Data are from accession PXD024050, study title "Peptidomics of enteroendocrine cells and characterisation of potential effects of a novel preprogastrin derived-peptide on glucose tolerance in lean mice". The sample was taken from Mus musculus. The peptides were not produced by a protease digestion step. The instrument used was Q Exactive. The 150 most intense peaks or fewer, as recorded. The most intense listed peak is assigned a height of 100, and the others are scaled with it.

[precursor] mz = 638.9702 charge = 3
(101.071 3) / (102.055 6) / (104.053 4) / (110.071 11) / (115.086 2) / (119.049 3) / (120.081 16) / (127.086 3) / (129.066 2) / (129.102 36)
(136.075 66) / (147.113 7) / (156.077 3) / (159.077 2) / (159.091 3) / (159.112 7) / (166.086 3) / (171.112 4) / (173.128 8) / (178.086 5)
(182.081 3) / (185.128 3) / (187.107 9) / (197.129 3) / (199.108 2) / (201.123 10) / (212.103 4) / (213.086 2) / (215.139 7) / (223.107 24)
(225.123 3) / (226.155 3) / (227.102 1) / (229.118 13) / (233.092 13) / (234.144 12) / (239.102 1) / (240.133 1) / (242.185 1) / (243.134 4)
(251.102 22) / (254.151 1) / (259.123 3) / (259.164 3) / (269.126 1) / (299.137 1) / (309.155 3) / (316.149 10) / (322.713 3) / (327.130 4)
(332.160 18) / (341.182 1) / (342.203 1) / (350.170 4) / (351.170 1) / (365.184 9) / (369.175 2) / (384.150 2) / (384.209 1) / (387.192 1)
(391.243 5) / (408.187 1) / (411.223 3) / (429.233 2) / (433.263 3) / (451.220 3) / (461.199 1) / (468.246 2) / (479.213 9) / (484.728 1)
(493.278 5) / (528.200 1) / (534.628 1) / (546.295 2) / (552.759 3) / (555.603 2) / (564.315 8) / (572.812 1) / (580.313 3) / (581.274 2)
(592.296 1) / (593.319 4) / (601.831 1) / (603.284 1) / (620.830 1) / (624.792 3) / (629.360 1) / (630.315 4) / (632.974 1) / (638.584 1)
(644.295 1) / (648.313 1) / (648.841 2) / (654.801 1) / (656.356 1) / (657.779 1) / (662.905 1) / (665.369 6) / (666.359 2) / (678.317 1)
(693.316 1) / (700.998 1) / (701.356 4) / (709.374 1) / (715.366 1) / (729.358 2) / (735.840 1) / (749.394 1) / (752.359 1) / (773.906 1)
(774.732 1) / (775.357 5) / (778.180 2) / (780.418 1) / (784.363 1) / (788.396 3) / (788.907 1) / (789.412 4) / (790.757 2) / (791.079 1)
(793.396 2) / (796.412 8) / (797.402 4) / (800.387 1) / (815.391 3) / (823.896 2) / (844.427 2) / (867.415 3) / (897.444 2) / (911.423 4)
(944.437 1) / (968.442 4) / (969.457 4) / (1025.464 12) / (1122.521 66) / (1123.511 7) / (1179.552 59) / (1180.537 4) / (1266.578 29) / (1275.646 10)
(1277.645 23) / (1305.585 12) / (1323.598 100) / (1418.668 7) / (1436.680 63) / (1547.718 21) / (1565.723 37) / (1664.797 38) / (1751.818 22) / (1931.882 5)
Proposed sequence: YSVELGSGPGGDMTAKMSK
Conf.: 0.99
Formula: C80H131N21O29S2 | Theoretical neutral mass: 1913.8863 Da | Mass error: +1.3 ppm | Bonds covered: 18 of 18 | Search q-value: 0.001 | Protein: Potassium-transporting ATPase alpha chain 1 (Atp4a, Q64436) | Protein positions: 10-28 | Taxon: Mus musculus | Neutral mass: 1913.889 Da | Order not fixed by the main ion series: none
Annotation:
mz,ion
102.06,Imm-E
104.05,Imm-M
129.10,y1-18
136.08,Imm-Y
147.11,y1
159.11,int SV-28
171.11,int LG
187.11,int SV
201.12,int VE-28
212.10,int GPG
215.14,int EL-28
223.11,a2
225.12,int EL-18
229.12,int VE
233.09,b2-18
234.14,y2
243.13,int EL
251.10,b2
269.13,int GPGG
316.15,int SVE
327.13,int PGGD
332.16,b3-18
342.20,int VEL
350.17,b3
351.17,b3 iso1
365.18,y3
429.23,int SVEL
451.22,a4
461.20,b4-18
479.21,b4
484.73,y9(2+)
493.28,y4
552.76,y11-18(2+)
555.60,y17(3+)
564.32,y5
581.27,y12-18(2+)
592.30,b5
624.79,y13-18(2+)
665.37,y6
775.36,b8-18
796.41,y7
823.90,y17-18(2+)
867.42,y18-18(2+)
911.42,y8
968.44,y9
1025.46,y10
1122.52,y11
1179.55,y12
1266.58,y13
1305.59,y14-18
1323.60,y14
1418.67,y15-18
1436.68,y15
1547.72,y16-18
1565.72,y16
1664.80,y17
1751.82,y18